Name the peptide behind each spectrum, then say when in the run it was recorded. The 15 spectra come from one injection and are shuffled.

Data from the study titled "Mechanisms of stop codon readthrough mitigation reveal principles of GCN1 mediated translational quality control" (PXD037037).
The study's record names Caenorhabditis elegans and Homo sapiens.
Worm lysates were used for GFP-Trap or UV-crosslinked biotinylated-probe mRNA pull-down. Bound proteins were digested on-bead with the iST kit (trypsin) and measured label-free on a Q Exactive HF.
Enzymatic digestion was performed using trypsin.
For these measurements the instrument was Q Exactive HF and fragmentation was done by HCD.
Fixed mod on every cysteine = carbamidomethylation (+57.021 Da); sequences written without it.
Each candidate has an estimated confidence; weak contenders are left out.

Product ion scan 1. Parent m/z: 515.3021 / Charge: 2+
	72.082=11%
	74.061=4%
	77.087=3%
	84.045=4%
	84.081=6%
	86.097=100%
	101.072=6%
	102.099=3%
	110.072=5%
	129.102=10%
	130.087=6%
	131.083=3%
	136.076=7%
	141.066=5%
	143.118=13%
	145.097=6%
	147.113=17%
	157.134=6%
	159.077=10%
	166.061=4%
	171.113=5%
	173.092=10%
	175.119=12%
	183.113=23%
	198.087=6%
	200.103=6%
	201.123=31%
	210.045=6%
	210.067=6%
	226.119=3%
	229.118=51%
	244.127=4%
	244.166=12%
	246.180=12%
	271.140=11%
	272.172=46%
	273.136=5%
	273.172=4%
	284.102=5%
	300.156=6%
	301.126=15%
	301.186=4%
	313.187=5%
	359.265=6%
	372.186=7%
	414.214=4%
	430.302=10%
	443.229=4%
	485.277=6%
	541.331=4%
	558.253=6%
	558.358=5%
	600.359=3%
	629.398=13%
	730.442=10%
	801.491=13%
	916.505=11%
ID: LDATAQALVK
Assignment confidence: 0.99
Ion assignments: 147.113 = y1 +K, 246.180 = y2 +V, 359.265 = y3 +L, 430.302 = y4 +A, 558.358 = y5 +Q, 629.398 = y6 +A, 730.442 = y7 +T, 801.491 = y8 +A, 916.505 = y9 +D, 229.118 = b2 +LD, 300.156 = b3 +A, 129.102 = y1-H2O, 130.087 = y1-NH3, 541.331 = y5-NH3, 201.123 = a2, 145.097 = internal-AT-CO, 173.092 = internal-AT, 200.103 = internal-AQ, 226.119 = internal-ATA-H2O, 244.127 = internal-ATA, 271.140 = internal-AQA, 313.187 = internal-QAL, 372.186 = internal-ATAQ, 72.082 = imm. V, 74.061 = imm. T, 84.045 = imm. Q-NH3, 84.081 = imm. K-NH3, 86.097 = imm. L/I, 101.072 = imm. Q
Retention time: 68.9 min

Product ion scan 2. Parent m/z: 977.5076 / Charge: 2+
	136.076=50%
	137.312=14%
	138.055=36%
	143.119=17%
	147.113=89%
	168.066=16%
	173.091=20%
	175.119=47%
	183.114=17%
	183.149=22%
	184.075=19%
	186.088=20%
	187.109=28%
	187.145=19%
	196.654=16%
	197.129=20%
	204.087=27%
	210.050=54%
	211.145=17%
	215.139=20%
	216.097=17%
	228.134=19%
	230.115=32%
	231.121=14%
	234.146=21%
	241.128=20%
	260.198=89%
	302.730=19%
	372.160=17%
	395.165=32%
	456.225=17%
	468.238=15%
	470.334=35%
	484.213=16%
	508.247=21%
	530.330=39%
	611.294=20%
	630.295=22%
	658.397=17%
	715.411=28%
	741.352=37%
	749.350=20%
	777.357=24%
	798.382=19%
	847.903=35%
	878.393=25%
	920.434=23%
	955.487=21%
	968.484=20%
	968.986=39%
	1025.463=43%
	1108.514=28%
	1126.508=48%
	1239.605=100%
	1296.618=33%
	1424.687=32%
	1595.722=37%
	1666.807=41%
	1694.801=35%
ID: TRNEEFTFTLGQGNVIK
Assignment confidence: 0.99
Ion assignments: 147.113 = y1 +K, 260.198 = y2 +I, 530.330 = y5 +GNV, 658.397 = y6 +Q, 715.411 = y7 +G, 630.295 = b5, 777.357 = b6 +F, 878.393 = b7 +T, 1025.463 = b8 +F, 1126.508 = b9 +T, 1239.605 = b10 +L, 1296.618 = b11 +G, 1424.687 = b12 +Q, 741.352 = b13^2+ +G, 1595.722 = b14 +N, 798.382 = b14^2+, 1694.801 = b15 +V, 847.903 = b15^2+, 241.128 = b2-NH3, 484.213 = b4-NH3, 1108.514 = b9-H2O, 611.294 = b10-H2O^2+, 968.484 = prec-H2O^2+, 968.986 = prec-NH3^2+, 186.088 = internal-GQ, 187.145 = internal-TL-CO, 197.129 = internal-TL-H2O, 215.139 = internal-TL
Retention time: 116.0 min

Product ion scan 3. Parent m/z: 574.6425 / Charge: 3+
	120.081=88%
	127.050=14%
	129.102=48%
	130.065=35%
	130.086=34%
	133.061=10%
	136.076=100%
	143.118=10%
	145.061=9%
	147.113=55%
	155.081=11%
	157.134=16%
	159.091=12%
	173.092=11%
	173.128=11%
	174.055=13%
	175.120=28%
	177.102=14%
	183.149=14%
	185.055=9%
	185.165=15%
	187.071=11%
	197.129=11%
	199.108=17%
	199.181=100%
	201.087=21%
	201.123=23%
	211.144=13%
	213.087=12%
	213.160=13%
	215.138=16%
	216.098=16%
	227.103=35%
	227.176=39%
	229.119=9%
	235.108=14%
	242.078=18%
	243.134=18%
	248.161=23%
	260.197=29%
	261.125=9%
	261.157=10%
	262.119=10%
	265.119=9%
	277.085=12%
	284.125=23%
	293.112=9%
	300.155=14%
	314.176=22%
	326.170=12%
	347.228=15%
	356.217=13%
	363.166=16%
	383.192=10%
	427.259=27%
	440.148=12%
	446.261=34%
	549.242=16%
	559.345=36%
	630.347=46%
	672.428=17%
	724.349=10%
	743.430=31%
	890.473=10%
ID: IIEAIYEM(ox)LGPEVTK
Assignment confidence: 0.99
Ion assignments: 147.113 = y1 +K, 248.161 = y2 +T, 347.228 = y3 +V, 630.347 = y6 +GPE, 743.430 = y7 +L, 890.473 = y8 +M(ox), 227.176 = b2 +II, 356.217 = b3 +E, 427.259 = b4 +A, 129.102 = y1-H2O, 130.086 = y1-NH3, 199.181 = a2, 284.125 = internal-GPE, 326.170 = internal-PEV, 383.192 = internal-GPEV, 440.148 = internal-YEM(ox), 136.076 = imm. Y
Retention time: 133.4 min

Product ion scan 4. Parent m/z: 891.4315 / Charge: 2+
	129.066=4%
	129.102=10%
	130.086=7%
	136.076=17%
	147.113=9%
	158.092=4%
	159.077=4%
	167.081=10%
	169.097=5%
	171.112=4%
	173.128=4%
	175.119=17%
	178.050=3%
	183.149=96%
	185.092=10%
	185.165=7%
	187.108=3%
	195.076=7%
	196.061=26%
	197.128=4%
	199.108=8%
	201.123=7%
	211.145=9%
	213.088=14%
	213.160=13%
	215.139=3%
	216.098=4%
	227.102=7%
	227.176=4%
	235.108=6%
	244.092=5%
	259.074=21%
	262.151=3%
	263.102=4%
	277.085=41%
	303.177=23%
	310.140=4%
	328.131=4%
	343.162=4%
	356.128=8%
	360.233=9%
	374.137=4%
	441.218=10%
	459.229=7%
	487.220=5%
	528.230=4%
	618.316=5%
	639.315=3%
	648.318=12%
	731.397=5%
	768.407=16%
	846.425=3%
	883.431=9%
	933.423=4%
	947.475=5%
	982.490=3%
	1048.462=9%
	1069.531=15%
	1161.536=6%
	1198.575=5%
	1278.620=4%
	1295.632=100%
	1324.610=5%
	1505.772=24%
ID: EM(ox)PIPESVDMYLVSR
Assignment confidence: 0.99
Ion assignments: 175.119 = y1 +R, 262.151 = y2 +S, 768.407 = y6, 883.431 = y7 +D, 982.490 = y8 +V, 1069.531 = y9 +S, 1198.575 = y10 +E, 1295.632 = y11 +P, 648.318 = y11^2+, 1505.772 = y13 +PI, 277.085 = b2 +EM(ox), 374.137 = b3 +P, 487.220 = b4 +I, 158.092 = y1-NH3, 1278.620 = y11-NH3, 639.315 = y11-H2O^2+, 213.088 = b2-CH4SO, 259.074 = b2-H2O, 310.140 = b3-CH4SO, 356.128 = b3-H2O, 459.229 = a4, 169.097 = internal-SV-H2O, 183.149 = internal-PI-CO, 185.165 = internal-LV-CO, 187.108 = internal-SV, 199.108 = internal-PE-CO, 211.145 = internal-PI, 213.160 = internal-LV, 227.102 = internal-PE, 528.230 = internal-PESVD, 136.076 = imm. Y
Retention time: 137.2 min

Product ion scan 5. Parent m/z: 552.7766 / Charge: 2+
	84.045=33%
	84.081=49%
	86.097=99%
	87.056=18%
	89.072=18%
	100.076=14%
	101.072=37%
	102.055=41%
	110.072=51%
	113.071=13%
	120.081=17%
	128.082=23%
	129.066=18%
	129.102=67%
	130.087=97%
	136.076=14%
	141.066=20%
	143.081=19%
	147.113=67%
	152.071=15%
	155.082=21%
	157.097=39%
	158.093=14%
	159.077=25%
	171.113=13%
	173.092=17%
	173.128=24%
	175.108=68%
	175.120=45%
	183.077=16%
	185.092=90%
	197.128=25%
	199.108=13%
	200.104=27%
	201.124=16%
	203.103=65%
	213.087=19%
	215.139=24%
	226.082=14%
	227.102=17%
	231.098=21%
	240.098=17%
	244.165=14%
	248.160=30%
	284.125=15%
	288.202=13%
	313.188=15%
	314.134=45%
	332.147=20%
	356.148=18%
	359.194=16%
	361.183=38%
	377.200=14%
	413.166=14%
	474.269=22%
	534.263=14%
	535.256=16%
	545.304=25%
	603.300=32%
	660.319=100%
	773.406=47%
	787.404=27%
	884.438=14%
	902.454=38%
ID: TTELGPEETK
Assignment confidence: 0.99
Ion assignments: 147.113 = y1 +K, 248.160 = y2 +T, 377.200 = y3 +E, 603.300 = y5 +PE, 660.319 = y6 +G, 773.406 = y7 +L, 902.454 = y8 +E, 203.103 = b2 +TT, 332.147 = b3 +E, 129.102 = y1-H2O, 130.087 = y1-NH3, 359.194 = y3-H2O, 884.438 = y8-H2O, 185.092 = b2-H2O, 314.134 = b3-H2O, 175.108 = a2, 155.082 = internal-GP, 171.113 = internal-LG, 199.108 = internal-PE-CO, 213.087 = internal-TE-H2O, 227.102 = internal-PE, 231.098 = internal-TE, 284.125 = internal-GPE, 356.148 = internal-PEE, 413.166 = internal-GPEE, 84.045 = imm. E-H2O, 84.081 = imm. K-NH3, 86.097 = imm. L/I, 102.055 = imm. E
Retention time: 32.8 min

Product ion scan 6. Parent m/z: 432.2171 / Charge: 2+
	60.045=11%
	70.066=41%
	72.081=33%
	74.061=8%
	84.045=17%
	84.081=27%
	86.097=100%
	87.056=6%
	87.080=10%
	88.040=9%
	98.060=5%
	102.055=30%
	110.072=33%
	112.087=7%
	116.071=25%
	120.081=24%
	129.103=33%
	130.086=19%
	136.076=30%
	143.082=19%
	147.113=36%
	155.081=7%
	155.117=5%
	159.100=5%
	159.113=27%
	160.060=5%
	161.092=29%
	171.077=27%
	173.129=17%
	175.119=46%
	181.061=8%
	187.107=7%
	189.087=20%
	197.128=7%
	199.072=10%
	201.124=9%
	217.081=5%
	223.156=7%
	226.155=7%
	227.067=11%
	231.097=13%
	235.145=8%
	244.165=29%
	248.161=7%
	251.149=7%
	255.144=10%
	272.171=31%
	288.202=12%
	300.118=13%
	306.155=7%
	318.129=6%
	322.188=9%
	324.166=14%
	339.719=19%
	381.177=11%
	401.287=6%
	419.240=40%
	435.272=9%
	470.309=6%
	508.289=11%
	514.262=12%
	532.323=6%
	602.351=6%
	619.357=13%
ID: EDSIFPR
Assignment confidence: 0.98
Ion assignments: 175.119 = y1 +R, 272.171 = y2 +P, 419.240 = y3 +F, 532.323 = y4 +I, 619.357 = y5 +S, 255.144 = y2-NH3, 227.067 = b2-H2O, 102.055 = a1, 217.081 = a2, 60.045 = imm. S, 70.066 = imm. P, 84.045 = imm. E-H2O, 86.097 = imm. L/I, 88.040 = imm. D, 112.087 = imm. R-NH3, 120.081 = imm. F
Retention time: 67.8 min

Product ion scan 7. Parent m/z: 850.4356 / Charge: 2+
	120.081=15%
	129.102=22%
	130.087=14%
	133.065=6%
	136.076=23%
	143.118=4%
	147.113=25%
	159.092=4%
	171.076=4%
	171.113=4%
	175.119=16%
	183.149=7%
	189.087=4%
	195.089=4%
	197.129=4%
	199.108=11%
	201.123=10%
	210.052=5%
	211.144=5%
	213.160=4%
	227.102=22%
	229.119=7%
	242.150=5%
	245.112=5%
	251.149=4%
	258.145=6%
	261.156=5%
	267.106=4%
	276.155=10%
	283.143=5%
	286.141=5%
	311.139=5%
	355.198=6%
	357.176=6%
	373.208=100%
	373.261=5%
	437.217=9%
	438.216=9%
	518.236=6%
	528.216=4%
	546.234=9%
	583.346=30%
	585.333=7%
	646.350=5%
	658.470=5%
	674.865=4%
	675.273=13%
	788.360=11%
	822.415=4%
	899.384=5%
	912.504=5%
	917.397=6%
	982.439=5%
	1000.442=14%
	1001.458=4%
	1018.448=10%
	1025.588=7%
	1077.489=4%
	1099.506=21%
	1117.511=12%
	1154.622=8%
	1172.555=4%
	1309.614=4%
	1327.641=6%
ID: TSYGHELETVPLPEK
Assignment confidence: 0.99
Ion assignments: 147.113 = y1 +K, 276.155 = y2 +E, 373.208 = y3 +P, 583.346 = y5 +PL, 912.504 = y8 +ETV, 1025.588 = y9 +L, 1154.622 = y10 +E, 646.350 = y11^2+ +H, 674.865 = y12^2+ +G, 189.087 = b2 +TS, 546.234 = b5 +YGH, 675.273 = b6 +E, 788.360 = b7 +L, 917.397 = b8 +E, 1018.448 = b9 +T, 1117.511 = b10 +V, 1327.641 = b12 +PL, 129.102 = y1-H2O, 130.087 = y1-NH3, 258.145 = y2-H2O, 355.198 = y3-H2O, 171.076 = b2-H2O, 528.216 = b5-H2O, 899.384 = b8-H2O, 1000.442 = b9-H2O, 1099.506 = b10-H2O, 518.236 = a5, 183.149 = internal-PL-CO, 195.089 = internal-GH, 197.129 = internal-VP, 199.108 = internal-PE-CO, 201.123 = internal-TV, 211.144 = internal-PL, 227.102 = internal-PE, 437.217 = internal-GHEL, 136.076 = imm. Y
Retention time: 91.1 min

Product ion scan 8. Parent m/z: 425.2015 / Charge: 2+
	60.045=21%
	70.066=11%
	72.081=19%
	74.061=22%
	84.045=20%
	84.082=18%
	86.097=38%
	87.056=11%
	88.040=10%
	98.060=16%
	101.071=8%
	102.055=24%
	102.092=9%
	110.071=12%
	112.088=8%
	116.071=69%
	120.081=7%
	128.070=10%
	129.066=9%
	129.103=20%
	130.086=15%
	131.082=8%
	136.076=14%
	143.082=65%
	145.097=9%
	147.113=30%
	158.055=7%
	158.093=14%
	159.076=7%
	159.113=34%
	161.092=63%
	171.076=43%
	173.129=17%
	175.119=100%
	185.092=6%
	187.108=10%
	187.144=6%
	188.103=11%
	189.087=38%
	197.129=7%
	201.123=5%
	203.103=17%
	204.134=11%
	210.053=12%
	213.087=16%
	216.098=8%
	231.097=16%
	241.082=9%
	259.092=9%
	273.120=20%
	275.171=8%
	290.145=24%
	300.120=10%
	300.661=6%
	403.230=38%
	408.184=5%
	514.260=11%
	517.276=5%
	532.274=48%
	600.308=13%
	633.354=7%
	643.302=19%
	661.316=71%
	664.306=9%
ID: TSEEQQK
Assignment confidence: 0.98
Ion assignments: 147.113 = y1 +K, 275.171 = y2 +Q, 403.230 = y3 +Q, 532.274 = y4 +E, 661.316 = y5 +E, 189.087 = b2 +TS, 129.103 = y1-H2O, 130.086 = y1-NH3, 514.260 = y4-H2O, 643.302 = y5-H2O, 171.076 = b2-H2O, 300.120 = b3-H2O, 74.061 = a1, 161.092 = a2, 60.045 = imm. S, 84.045 = imm. E-H2O, 84.082 = imm. K-NH3, 101.071 = imm. Q, 102.055 = imm. E
Retention time: 15.3 min

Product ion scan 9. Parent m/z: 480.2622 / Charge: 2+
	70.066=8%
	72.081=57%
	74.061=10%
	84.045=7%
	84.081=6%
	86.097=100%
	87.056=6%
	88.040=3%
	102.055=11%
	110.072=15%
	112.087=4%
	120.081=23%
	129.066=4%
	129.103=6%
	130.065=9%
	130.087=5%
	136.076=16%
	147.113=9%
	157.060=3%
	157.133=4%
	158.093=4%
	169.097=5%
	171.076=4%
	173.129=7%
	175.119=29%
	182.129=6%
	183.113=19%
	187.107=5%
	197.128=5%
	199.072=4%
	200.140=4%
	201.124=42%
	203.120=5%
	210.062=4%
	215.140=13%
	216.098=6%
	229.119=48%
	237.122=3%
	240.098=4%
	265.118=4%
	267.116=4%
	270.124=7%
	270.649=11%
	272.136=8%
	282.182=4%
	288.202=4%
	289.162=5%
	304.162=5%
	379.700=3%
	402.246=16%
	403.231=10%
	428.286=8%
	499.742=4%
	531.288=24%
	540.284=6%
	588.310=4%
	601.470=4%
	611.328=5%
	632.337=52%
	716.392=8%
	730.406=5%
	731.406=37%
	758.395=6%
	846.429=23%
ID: LDVTELNR
Assignment confidence: 0.99
Ion assignments: 175.119 = y1 +R, 289.162 = y2 +N, 402.246 = y3 +L, 531.288 = y4 +E, 632.337 = y5 +T, 731.406 = y6 +V, 846.429 = y7 +D, 229.119 = b2 +LD, 158.093 = y1-NH3, 272.136 = y2-NH3, 201.124 = a2, 72.081 = imm. V, 74.061 = imm. T, 84.045 = imm. E-H2O, 86.097 = imm. L/I, 87.056 = imm. N, 88.040 = imm. D, 102.055 = imm. E, 112.087 = imm. R-NH3
Retention time: 68.9 min

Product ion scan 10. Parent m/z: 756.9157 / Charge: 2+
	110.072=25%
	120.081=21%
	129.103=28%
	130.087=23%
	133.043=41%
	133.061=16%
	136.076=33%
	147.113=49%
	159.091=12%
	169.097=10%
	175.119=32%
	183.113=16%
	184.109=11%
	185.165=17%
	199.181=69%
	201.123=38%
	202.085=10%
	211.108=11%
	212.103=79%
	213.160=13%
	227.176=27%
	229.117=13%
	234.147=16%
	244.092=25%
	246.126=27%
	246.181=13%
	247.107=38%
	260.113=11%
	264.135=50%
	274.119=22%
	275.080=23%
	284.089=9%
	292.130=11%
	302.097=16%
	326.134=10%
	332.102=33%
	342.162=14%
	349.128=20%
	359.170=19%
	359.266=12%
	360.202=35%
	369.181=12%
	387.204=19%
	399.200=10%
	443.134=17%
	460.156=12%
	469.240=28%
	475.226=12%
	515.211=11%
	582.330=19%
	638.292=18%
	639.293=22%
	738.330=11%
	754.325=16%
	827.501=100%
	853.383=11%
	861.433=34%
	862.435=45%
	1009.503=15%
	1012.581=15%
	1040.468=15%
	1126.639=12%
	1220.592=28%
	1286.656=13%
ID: LICNGQPASNVLVK
Assignment confidence: 0.99
Ion assignments: 147.113 = y1 +K, 246.181 = y2 +V, 359.266 = y3 +L, 827.501 = y8, 1012.581 = y10 +GQ, 1286.656 = y12 +CN, 227.176 = b2 +LI, 387.204 = b3 +C, 129.103 = y1-H2O, 130.087 = y1-NH3, 199.181 = a2, 332.102 = internal-CNG, 469.240 = internal-PASNV, 582.330 = internal-PASNVL, 133.043 = imm. C(cam)
Retention time: 83.1 min

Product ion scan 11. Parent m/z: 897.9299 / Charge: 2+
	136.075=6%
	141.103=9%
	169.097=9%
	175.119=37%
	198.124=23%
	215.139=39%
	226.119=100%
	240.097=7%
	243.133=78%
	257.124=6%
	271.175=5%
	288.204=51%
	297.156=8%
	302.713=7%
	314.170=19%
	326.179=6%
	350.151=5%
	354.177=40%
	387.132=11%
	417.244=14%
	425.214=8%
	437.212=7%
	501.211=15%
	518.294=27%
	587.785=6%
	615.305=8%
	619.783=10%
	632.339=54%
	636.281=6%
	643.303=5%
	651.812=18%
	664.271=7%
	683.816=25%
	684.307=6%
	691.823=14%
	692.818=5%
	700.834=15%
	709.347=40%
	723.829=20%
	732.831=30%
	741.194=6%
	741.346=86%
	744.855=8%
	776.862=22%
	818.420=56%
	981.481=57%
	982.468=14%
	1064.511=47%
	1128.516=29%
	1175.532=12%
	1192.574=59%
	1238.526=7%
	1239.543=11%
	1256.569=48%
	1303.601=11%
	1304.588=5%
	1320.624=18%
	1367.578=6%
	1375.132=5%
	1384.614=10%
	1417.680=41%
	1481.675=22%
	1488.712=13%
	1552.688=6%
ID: LEAPQQM(ox)YWNTELR
Assignment confidence: 0.99
Ion assignments: 175.119 = y1 +R, 288.204 = y2 +L, 417.244 = y3 +E, 518.294 = y4 +T, 632.339 = y5 +N, 818.420 = y6 +W, 981.481 = y7 +Y, 1128.516 = y8 +M(ox), 1256.569 = y9 +Q, 1384.614 = y10 +Q, 692.818 = y10^2+, 1481.675 = y11 +P, 741.346 = y11^2+, 776.862 = y12^2+ +A, 243.133 = b2 +LE, 314.170 = b3 +A, 271.175 = y2-NH3, 615.305 = y5-NH3, 1064.511 = y8-CH4SO, 1192.574 = y9-CH4SO, 1239.543 = y9-NH3, 619.783 = y9-H2O^2+, 1320.624 = y10-CH4SO, 683.816 = y10-H2O^2+, 684.307 = y10-NH3^2+, 1417.680 = y11-CH4SO, 709.347 = y11-CH4SO^2+, 732.831 = y11-NH3^2+, 1488.712 = y12-CH4SO, 215.139 = a2, 141.103 = internal-AP-CO, 169.097 = internal-AP, 198.124 = internal-PQ-CO, 226.119 = internal-PQ, 257.124 = internal-QQ, 297.156 = internal-APQ, 350.151 = internal-YW, 354.177 = internal-PQQ, 425.214 = internal-APQQ, 501.211 = internal-PQQM(ox), 664.271 = internal-PQQM(ox)Y, 136.075 = imm. Y
Retention time: 106.7 min

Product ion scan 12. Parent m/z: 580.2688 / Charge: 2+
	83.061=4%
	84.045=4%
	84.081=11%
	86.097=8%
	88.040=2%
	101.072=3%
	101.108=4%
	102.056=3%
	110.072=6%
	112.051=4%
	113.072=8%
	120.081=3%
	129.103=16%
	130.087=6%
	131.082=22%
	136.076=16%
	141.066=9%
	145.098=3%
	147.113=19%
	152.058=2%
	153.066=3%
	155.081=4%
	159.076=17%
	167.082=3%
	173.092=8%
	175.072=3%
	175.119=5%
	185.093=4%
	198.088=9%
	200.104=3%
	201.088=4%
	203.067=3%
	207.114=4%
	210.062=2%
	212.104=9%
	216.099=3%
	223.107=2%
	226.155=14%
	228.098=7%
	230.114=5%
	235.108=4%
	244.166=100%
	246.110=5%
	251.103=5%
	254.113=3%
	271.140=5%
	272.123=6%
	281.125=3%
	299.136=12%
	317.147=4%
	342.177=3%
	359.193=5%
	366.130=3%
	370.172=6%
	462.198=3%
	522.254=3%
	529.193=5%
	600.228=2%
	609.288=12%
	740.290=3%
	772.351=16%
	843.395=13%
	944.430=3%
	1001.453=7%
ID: ASGTAYSYDPK
Assignment confidence: 0.99
Ion assignments: 147.113 = y1 +K, 244.166 = y2 +P, 359.193 = y3 +D, 522.254 = y4 +Y, 609.288 = y5 +S, 772.351 = y6 +Y, 843.395 = y7 +A, 944.430 = y8 +T, 1001.453 = y9 +G, 159.076 = b2 +AS, 216.099 = b3 +G, 317.147 = b4 +T, 129.103 = y1-H2O, 130.087 = y1-NH3, 226.155 = y2-H2O, 141.066 = b2-H2O, 198.088 = b3-H2O, 299.136 = b4-H2O, 370.172 = b5-H2O, 131.082 = a2, 145.098 = internal-TA-CO, 155.081 = internal-TA-H2O, 173.092 = internal-TA, 207.114 = internal-AY-CO, 212.104 = internal-GTA-H2O, 223.107 = internal-YS-CO, 228.098 = internal-SGT-H2O, 230.114 = internal-GTA, 235.108 = internal-AY, 246.110 = internal-SGT, 251.103 = internal-YS, 366.130 = internal-SYD, 529.193 = internal-YSYD, 84.081 = imm. K-NH3, 88.040 = imm. D, 101.108 = imm. K, 136.076 = imm. Y
Retention time: 37.1 min

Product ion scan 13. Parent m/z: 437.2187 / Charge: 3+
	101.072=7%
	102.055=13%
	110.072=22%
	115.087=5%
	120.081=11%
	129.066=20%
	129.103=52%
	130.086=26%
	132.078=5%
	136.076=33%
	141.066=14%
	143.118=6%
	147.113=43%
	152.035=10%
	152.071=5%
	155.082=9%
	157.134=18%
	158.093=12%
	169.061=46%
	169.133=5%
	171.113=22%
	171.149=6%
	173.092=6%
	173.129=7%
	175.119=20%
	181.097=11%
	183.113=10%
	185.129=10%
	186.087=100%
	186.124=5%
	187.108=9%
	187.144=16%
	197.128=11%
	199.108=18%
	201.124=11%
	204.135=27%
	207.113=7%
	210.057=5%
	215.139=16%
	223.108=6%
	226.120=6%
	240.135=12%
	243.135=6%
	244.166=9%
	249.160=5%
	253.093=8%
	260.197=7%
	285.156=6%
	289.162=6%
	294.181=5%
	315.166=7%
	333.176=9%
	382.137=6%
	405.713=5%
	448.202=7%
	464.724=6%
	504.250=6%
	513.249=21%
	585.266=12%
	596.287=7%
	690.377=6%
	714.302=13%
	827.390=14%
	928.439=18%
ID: GQVPTLEHDEGK
Assignment confidence: 0.99
Ion assignments: 147.113 = y1 +K, 204.135 = y2 +G, 333.176 = y3 +E, 448.202 = y4 +D, 585.266 = y5 +H, 714.302 = y6 +E, 827.390 = y7 +L, 928.439 = y8 +T, 464.724 = y8^2+, 513.249 = y9^2+ +P, 186.087 = b2 +GQ, 285.156 = b3 +V, 129.103 = y1-H2O, 130.086 = y1-NH3, 186.124 = y2-H2O, 187.108 = y2-NH3, 315.166 = y3-H2O, 169.061 = b2-NH3, 158.093 = a2, 169.133 = internal-VP-CO, 171.113 = internal-PT-CO, 181.097 = internal-PT-H2O, 187.144 = internal-TL-CO, 197.128 = internal-VP, 199.108 = internal-PT, 215.139 = internal-TL, 243.135 = internal-LE, 253.093 = internal-HD, 382.137 = internal-EHD, 101.072 = imm. Q, 102.055 = imm. E, 110.072 = imm. H
Retention time: 36.7 min

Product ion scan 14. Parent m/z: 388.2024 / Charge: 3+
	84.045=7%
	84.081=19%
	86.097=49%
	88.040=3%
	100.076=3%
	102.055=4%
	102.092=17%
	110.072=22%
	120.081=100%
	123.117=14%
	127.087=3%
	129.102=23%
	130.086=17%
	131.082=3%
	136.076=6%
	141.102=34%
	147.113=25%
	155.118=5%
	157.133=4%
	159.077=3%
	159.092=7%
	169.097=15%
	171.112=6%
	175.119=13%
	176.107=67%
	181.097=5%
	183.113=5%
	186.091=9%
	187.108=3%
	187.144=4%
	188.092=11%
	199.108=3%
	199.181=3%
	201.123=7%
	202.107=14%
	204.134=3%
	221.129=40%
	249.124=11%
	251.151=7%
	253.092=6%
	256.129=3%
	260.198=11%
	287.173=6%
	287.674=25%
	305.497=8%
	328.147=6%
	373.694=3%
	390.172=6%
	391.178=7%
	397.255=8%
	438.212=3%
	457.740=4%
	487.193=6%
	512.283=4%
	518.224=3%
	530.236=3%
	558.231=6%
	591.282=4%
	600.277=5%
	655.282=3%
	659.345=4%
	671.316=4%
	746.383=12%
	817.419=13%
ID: FTPASFDHLK
Assignment confidence: 0.99
Ion assignments: 147.113 = y1 +K, 260.198 = y2 +L, 397.255 = y3 +H, 512.283 = y4 +D, 659.345 = y5 +F, 746.383 = y6 +S, 373.694 = y6^2+, 817.419 = y7 +A, 457.740 = y8^2+ +P, 305.497 = y8^3+, 249.124 = b2 +FT, 129.102 = y1-H2O, 130.086 = y1-NH3, 221.129 = a2, 131.082 = internal-AS-CO, 141.102 = internal-PA-CO, 159.077 = internal-AS, 169.097 = internal-PA, 171.112 = internal-TP-CO, 181.097 = internal-TP-H2O, 199.108 = internal-TP, 251.151 = internal-HL, 253.092 = internal-DH, 256.129 = internal-PAS, 487.193 = internal-SFDH, 518.224 = internal-PASFD, 655.282 = internal-PASFDH, 84.081 = imm. K-NH3, 86.097 = imm. L/I, 88.040 = imm. D, 110.072 = imm. H, 120.081 = imm. F
Retention time: 78.7 min

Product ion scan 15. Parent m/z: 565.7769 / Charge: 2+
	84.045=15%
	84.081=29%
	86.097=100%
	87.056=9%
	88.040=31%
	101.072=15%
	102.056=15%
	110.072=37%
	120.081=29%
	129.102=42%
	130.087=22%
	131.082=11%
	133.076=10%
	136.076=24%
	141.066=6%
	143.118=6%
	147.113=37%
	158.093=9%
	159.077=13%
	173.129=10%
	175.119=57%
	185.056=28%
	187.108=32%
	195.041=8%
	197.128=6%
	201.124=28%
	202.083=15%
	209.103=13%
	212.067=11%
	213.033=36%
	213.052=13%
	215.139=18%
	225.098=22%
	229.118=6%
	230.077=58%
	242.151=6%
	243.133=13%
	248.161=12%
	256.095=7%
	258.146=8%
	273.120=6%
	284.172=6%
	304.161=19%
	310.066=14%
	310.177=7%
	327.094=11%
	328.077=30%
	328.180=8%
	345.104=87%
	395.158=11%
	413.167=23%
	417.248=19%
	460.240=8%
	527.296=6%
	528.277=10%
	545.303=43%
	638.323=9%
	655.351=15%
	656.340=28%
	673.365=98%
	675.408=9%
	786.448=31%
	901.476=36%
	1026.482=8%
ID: DNDIQQLER
Assignment confidence: 0.99
Ion assignments: 175.119 = y1 +R, 304.161 = y2 +E, 417.248 = y3 +L, 545.303 = y4 +Q, 673.365 = y5 +Q, 786.448 = y6 +I, 901.476 = y7 +D, 230.077 = b2 +DN, 345.104 = b3 +D, 158.093 = y1-NH3, 527.296 = y4-H2O, 528.277 = y4-NH3, 655.351 = y5-H2O, 656.340 = y5-NH3, 328.180 = y5-H2O^2+, 212.067 = b2-H2O, 213.052 = b2-NH3, 327.094 = b3-H2O, 328.077 = b3-NH3, 88.040 = a1, 202.083 = a2, 201.124 = internal-DI-CO, 215.139 = internal-LE-CO, 229.118 = internal-DI, 242.151 = internal-IQ, 243.133 = internal-LE, 84.045 = imm. E-H2O, 86.097 = imm. L/I, 87.056 = imm. N, 101.072 = imm. Q, 102.056 = imm. E
Retention time: 55.4 min